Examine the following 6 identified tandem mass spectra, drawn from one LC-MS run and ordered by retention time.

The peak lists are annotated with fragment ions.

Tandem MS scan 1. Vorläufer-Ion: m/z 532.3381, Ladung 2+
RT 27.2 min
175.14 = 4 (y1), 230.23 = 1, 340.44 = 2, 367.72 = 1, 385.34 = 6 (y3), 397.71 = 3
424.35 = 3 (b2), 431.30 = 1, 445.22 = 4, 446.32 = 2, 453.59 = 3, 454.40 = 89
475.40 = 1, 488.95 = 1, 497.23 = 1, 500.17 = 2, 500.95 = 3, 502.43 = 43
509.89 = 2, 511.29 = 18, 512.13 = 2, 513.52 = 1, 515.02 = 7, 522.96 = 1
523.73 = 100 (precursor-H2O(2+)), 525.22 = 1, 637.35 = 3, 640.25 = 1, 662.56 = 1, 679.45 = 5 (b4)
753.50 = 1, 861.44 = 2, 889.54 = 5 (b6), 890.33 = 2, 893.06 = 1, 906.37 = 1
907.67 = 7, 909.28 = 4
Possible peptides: {"(tmt)-GHVRPIR": "85%"}
Formula: C44[13C]4H83N16[15N]O10
Calculated mass: 1062.6613 Da
Mass error: +0.3 ppm
Matched intensity: 36%
Neutral mass: 1062.662 Da

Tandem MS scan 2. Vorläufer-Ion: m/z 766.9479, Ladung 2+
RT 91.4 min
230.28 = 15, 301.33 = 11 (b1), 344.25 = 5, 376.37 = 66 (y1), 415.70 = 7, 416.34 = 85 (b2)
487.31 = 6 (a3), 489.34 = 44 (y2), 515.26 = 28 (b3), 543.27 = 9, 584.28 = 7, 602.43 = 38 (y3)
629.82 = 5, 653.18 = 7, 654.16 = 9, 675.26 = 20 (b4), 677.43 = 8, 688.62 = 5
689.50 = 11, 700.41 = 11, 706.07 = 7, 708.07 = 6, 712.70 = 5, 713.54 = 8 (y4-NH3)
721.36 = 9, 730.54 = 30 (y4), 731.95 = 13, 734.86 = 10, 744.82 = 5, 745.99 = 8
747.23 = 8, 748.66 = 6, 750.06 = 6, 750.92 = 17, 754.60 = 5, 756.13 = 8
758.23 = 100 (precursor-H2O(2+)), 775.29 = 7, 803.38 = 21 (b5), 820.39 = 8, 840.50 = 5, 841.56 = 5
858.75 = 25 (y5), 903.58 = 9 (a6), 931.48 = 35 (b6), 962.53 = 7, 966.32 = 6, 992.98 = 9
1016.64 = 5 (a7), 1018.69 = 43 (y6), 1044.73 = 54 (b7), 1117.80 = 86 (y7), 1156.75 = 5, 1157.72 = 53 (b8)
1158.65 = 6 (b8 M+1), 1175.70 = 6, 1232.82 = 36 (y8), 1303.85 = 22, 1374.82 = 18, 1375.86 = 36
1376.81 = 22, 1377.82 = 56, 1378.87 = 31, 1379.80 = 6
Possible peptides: {"(tmt)-ADVC(cam)QQLLK(tmt)": "99%"}
Formula: C61[13C]8H119N15[15N]2O19S
Calculated mass: 1531.8798 Da
Mass error: +0.9 ppm
Matched intensity: 64%
Neutral mass: 1531.881 Da

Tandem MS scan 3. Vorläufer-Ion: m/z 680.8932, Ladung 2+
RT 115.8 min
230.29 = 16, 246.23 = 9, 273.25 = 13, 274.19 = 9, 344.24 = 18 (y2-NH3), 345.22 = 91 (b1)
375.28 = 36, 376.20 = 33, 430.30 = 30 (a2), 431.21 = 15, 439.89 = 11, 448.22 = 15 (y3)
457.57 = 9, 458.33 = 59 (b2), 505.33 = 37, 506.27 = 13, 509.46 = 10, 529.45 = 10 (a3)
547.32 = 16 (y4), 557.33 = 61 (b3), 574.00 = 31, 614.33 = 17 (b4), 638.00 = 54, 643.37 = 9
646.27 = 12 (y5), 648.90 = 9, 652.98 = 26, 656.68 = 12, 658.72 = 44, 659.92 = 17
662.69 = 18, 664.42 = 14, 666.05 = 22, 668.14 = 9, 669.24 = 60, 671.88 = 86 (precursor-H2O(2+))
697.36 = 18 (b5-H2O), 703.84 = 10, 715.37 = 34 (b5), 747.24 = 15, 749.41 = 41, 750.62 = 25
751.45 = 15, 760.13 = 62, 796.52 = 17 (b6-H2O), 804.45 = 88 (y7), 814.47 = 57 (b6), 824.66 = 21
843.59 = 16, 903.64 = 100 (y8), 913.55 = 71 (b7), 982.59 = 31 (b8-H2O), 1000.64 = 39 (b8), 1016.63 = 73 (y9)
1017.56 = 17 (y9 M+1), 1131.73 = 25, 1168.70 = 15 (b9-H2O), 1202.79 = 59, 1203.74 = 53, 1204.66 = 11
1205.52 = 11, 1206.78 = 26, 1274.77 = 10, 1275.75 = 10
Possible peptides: {"(tmt)-DIVGTVVSWR": "99%"}
Formula: C59[13C]4H102N15[15N]O17
Calculated mass: 1359.7713 Da
Mass error: +0.4 ppm
Matched intensity: 51%
Neutral mass: 1359.772 Da

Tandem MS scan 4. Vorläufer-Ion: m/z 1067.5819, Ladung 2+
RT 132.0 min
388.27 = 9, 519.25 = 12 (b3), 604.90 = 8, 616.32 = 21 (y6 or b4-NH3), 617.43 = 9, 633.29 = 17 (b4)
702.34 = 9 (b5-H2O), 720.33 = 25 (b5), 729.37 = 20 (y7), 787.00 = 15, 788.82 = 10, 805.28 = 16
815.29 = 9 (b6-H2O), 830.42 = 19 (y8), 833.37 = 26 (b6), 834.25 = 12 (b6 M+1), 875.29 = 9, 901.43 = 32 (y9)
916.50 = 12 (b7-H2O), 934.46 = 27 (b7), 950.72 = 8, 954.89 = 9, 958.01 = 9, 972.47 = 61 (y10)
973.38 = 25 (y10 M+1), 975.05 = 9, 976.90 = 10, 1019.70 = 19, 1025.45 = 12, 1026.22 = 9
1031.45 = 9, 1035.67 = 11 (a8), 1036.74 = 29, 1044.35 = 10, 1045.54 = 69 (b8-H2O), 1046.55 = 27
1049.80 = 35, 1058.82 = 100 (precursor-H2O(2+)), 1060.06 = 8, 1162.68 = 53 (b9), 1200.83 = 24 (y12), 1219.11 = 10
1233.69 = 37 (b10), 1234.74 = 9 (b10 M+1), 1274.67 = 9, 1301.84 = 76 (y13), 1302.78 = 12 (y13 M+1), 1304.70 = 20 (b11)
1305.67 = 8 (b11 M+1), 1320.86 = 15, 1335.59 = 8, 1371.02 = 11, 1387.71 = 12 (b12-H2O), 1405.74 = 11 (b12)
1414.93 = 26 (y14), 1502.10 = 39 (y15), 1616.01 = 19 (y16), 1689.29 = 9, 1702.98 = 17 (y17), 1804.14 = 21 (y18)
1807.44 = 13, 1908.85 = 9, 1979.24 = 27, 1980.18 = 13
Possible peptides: {"(tmt)-TTSNSITEVAATLGIEAAR": "99%"}
Formula: C87[13C]4H157N24[15N]O33
Calculated mass: 2133.1480 Da
Mass error: +0.6 ppm
Matched intensity: 69%
Neutral mass: 2133.149 Da

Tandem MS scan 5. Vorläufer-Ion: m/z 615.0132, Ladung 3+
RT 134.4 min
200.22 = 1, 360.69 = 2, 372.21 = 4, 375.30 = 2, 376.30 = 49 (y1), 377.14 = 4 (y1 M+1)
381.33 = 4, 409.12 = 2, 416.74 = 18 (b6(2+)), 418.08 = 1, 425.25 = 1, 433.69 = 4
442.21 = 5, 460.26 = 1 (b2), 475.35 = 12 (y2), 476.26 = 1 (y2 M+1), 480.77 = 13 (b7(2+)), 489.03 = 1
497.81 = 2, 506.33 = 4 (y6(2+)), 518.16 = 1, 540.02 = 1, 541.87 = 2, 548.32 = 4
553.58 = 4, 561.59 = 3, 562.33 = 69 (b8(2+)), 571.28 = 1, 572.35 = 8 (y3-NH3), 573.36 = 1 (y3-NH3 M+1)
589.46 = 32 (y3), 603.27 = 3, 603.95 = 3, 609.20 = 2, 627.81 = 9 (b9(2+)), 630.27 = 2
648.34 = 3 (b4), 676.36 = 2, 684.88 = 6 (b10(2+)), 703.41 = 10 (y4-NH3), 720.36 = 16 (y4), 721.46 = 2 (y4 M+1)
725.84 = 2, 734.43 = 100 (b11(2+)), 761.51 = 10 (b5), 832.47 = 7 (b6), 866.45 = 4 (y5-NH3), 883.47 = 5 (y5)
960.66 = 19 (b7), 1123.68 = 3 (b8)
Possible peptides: {"(tmt)-VMSTLAQYMNVK(tmt)": "99%"}
Formula: C76[13C]8H141N17[15N]2O22S2
Calculated mass: 1842.0149 Da
Mass error: +1.6 ppm
Matched intensity: 87%
Neutral mass: 1842.018 Da

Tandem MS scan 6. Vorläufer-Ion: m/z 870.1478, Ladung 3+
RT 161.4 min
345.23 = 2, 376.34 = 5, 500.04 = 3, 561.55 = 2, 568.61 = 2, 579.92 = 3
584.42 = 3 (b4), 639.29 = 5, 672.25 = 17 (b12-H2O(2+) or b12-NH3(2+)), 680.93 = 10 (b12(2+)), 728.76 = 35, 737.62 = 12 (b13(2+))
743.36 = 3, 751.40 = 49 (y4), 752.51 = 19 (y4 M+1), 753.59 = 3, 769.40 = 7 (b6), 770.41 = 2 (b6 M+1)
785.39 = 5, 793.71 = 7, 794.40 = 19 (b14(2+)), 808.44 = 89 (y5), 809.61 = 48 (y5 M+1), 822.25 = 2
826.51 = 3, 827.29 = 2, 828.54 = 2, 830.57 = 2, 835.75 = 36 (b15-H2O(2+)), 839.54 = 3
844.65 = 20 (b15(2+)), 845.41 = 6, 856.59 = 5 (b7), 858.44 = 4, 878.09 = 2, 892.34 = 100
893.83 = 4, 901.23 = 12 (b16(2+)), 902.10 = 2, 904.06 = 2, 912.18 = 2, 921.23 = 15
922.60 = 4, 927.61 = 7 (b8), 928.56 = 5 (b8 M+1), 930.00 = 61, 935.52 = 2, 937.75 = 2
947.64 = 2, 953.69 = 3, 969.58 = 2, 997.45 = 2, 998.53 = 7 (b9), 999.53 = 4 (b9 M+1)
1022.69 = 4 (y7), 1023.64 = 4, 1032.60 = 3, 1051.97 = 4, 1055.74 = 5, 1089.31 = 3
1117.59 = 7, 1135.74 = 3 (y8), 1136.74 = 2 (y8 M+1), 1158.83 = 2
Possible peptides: {"(tmt)-IAGLNASAAC(cam)DSLLTLGPFMK(tmt)": "99%"}
Formula: C110[13C]8H196N26[15N]2O33S2
Calculated mass: 2607.4170 Da
Mass error: +1.7 ppm
Matched intensity: 53%
Neutral mass: 2607.422 Da

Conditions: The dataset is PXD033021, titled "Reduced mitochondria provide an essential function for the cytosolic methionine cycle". Taxonomy: Paratrimastix pyriformis. Cleaved with trypsin. The instrument was Orbitrap Fusion, and the fragmentation method was CID. Expect fragment mass errors of up to 0.5 m/z.